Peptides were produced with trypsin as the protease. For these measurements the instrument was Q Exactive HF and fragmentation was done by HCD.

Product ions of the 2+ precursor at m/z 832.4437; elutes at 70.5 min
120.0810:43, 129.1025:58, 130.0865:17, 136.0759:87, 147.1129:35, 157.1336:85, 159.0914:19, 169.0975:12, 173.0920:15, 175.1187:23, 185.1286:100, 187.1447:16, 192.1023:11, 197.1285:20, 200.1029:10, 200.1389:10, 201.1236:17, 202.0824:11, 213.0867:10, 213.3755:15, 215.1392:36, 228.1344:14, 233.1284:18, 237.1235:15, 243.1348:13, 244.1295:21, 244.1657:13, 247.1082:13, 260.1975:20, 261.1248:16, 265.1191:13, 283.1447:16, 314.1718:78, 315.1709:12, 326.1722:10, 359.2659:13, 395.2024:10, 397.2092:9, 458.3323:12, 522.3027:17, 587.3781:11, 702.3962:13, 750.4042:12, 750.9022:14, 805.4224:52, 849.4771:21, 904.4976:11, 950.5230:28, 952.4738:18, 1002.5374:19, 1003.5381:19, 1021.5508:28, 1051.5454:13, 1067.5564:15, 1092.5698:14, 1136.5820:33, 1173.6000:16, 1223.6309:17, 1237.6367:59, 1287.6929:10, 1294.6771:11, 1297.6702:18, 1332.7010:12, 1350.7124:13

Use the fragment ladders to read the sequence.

Precursor neutral mass is 1662.873 Da (m/z 832.4437, charge state 2+).

y series from the C-terminal end, starting value H2O + H+ (19.018):
y1 147.1129: +128.0951 = K
y2 260.1975: +113.0846 = L/I
y3 359.2659: +99.0684 = V
y4 458.3323: +99.0664 = V
y5 587.3781: +129.0458 = E
y6 702.3962: +115.0181 = D
y7 849.4771: +147.0809 = F
y8 950.5230: +101.0459 = T
y9 1021.5508: +71.0278 = A
y10 1136.5820: +115.0312 = D
y11 1237.6367: +101.0547 = T
y12 1350.7124: +113.0757 = L/I
Gap from the last y ion to MH+: 313.17 = an unresolved gap

b-ion series, N-terminus onward, starting at 1.007 (a proton):
b2 185.1286: +184.1213 = a gap, perhaps A + L/I
b3 314.1718: +129.0432 = E

Result: [184.1213]ELTDATFDEVVLK, incomplete where a mass is shown. Read L as L or I.

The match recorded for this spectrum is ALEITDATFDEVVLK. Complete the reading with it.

The gap of 184.1213 is AL, calculated 184.121.
Total: 1662.872 Da calculated, 1662.873 Da from the precursor.

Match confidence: confident
Assignments: 185.1286 -> b2+, 157.1336 -> a2+, 314.1718 -> b3+, 1237.6367 -> y11+, 129.1025 -> y1-H2O+, 120.0810 -> imm. F, 215.1392 -> internal IT, 147.1129 -> y1+, 1136.5820 -> y10+, 1021.5508 -> y9+, 950.5230 -> y8+, 849.4771 -> y7+, 260.1975 -> y2+, 197.1285 -> internal IT-H2O, 1003.5381 -> y9-H2O+, 130.0865 -> y1-NH3+, 187.1447 -> internal IT-CO, 173.0920 -> internal AT, 1350.7124 -> y12+, 243.1348 -> internal LE, 702.3962 -> y6+, 359.2659 -> y3+, 1332.7010 -> y12-H2O+, 458.3323 -> y4+, 587.3781 -> y5+
Probable second peptide in the scan: YTITAALPYTNGPIHIGHLAGVYVPADIYAR (4+), giving 175.1187 -> y1+, 265.1191 -> b2+, 522.3027 -> y4+, 805.4224 -> y7+, 1067.5564 -> y9+, 1294.6771 -> y12+